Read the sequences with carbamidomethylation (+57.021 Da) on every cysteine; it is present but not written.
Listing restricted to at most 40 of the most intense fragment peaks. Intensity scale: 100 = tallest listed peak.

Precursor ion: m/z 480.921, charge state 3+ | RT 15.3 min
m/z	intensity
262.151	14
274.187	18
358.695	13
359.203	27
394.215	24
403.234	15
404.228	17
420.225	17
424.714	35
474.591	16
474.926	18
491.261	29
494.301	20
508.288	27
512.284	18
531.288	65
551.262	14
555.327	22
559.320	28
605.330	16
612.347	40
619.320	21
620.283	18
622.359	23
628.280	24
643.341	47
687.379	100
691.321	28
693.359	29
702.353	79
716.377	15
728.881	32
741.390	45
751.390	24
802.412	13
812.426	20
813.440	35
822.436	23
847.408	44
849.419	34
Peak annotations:
491.261	b(4)+
822.436	y(7)+
622.359	y(5)+
619.320	b(5)+
494.301	y(4)+
420.225	b(3)+
605.330	y(5)-NH3+
Suggested sequence: KQYAQAEQYLAK
Est. probability: 99%
Could also be: n/a
Mods: none | Chemical formula: C65H101N17O20 | Backbone bonds with an ion: 5 of 11 | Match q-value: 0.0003 | Protein match: Tetratricopeptide repeat protein (MXAN_2000, Q1DAT8) | Residues: 19-30 | Taxon: Myxococcus xanthus | Neutral mass: 1439.741 Da

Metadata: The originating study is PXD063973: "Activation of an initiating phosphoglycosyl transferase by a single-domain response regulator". The biological source of the sample is Myxococcus xanthus DK 1622. Cells grown exponentially in 1% CTT broth; whole-cell SLS lysis, trypsin digest and DIA, or biotin labelling, streptavidin pull-down and on-bead digest with DDA; nanoLC C18, Orbitrap Exploris 480, HCD. Experimental condition: strain: DK1622 background; material: cells. Digestion protease: trypsin. Mass spectrometer Orbitrap Exploris 480, fragmentation HCD.